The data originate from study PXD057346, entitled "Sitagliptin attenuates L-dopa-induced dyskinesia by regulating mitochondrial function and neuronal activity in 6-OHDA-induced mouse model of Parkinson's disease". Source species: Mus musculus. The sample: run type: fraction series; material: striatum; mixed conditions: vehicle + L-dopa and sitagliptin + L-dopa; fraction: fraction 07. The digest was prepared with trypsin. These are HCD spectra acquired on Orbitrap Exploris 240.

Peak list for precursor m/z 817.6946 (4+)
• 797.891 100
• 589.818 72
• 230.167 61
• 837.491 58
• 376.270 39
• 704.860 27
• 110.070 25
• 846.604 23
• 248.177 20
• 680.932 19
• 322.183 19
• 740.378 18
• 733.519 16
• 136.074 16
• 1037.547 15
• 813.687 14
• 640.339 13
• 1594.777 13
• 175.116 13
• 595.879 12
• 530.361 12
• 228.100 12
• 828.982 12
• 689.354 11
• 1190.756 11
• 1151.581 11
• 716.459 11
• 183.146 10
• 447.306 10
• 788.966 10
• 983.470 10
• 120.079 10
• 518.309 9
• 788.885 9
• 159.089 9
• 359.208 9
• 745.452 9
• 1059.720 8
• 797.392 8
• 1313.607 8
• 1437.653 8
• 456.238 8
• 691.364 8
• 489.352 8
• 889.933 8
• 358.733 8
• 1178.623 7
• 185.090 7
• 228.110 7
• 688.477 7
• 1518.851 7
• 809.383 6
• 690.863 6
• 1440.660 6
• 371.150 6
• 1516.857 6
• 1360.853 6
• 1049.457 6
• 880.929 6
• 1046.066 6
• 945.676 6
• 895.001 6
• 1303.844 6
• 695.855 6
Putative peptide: (+229.16)-EK(+229.16)PSYDTEADPSEGLMNVLK(+229.16)K(+229.16)
Confidence: 0.99
Runners-up: nothing close
Modifications: a TMT 6/10/11-plex tag on the N-terminus, a TMT 6/10/11-plex tag on K2, a TMT 6/10/11-plex tag on K20 and a TMT 6/10/11-plex tag on K21 | Chemical formula: C133[13C]16H243N29[15N]4O45S | Mass error: -11.8 ppm | Backbone bonds with an ion: 17 of 20 | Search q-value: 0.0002 | Organism: Mus musculus | Observed mass: 3266.749 Da
Assignments: 136.07 = Y immonium, 185.09 = internal PS, 230.17 = cleaved tag, 358.73 = b2++, 359.21 = b1, 371.15 = internal ADPS, 376.27 = y1, 530.36 = y5++, 589.82 = b6++, 595.88 = y6++, 640.34 = b7++, 680.93 = y8++, 695.86 = b8-H2O++, 704.86 = b8++, 716.46 = b2, 733.52 = y2, 740.38 = b9++, 745.45 = y9++, 788.89 = b10-H2O++, 788.97 = y10++, 797.89 = b10++, 828.98 = y11-NH3++, 837.49 = y11++, 846.60 = y3, 880.93 = b12-H2O++, 889.93 = b12++, 895.00 = y12++, 945.68 = y4, 1059.72 = y5, 1178.62 = b6, 1190.76 = y6, 1303.84 = y7, 1360.85 = y8, 1594.78 = b10